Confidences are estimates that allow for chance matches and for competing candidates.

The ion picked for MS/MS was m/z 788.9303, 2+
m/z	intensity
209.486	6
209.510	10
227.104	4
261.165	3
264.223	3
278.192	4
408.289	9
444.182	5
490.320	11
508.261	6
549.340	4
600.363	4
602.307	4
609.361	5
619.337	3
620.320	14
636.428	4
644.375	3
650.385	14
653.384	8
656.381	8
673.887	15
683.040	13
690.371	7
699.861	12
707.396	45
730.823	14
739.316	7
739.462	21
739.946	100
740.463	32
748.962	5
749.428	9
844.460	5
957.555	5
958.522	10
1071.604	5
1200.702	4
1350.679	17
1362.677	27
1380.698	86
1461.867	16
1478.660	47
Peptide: R[Label:13C(6)]R[Label:13C(6)]T[Phospho]LPQLPNEEK[Label:2H(4)] (0.70)
Measured neutral mass: 1575.846 Da
Matched peaks:
y5+: 620.320
y8+: 958.522
y9+: 1071.604
b4+: 619.337
b6+: 844.460
b7+: 957.555
y5-H2O+: 602.307
b3-H3PO4+: 408.289
b10-H3PO4++: 600.363
parent-H3PO4++: 739.946

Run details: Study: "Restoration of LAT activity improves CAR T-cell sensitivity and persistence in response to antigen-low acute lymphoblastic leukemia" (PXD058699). The sample was prepared from Homo sapiens. Digest: trypsin. The spectra were recorded on Q Exactive HF-X. These are deconvoluted peaks, so an ion of higher charge, the precursor included, can appear at its 1+ m/z.